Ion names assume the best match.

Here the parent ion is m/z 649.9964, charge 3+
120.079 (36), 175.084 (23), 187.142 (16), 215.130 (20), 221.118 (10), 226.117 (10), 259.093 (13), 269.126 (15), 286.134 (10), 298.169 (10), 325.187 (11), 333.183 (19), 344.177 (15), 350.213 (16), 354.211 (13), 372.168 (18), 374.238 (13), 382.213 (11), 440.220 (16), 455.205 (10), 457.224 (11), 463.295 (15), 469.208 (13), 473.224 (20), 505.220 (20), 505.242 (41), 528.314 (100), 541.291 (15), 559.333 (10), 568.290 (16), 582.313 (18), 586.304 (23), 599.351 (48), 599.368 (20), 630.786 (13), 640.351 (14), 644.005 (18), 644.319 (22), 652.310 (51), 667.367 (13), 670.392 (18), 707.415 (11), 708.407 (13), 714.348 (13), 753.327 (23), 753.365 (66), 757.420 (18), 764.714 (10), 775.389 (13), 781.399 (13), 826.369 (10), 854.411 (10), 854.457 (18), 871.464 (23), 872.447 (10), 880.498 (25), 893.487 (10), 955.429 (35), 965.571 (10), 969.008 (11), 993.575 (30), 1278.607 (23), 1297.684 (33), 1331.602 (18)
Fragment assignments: 374.238: y3 | 528.314: y5 | 599.351: y6 | 670.392: y7 | 757.420: y8 | 871.464: y9 | 344.177: b3 | 473.224: b4 | 586.304: b5 | 1278.607: b11 | 582.313: y6-NH3 | 455.205: b4-H2O | 568.290: b5-H2O | 826.369: b7-NH3 | 1331.602: b12-H2O | 187.142: a2 | 644.319: precursor-NH3^3+ | 226.117: internal APG | 269.126: internal PGN | 120.079: imm F
Rank 1: TLEEIQESFNSAAPGNIK
Confidence in the match: near certain, 99%
PTMs: none; Chemical formula: C84H134N22O31; Matched intensity: 37%; Bond coverage: 9 of 17; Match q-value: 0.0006; Neutral mass: 1946.967 Da; Stretches of unproven order: T1-E3, Q6-F9, P14-G15, N16-K18

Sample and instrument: The sample: organism: Mycobacterium bovis BCG; medium: Sauton medium; extract: SDS-PAGE gel band, in-gel trypsin digest. Proteins were proteolysed with trypsin. Acquisition was done on TripleTOF 5600.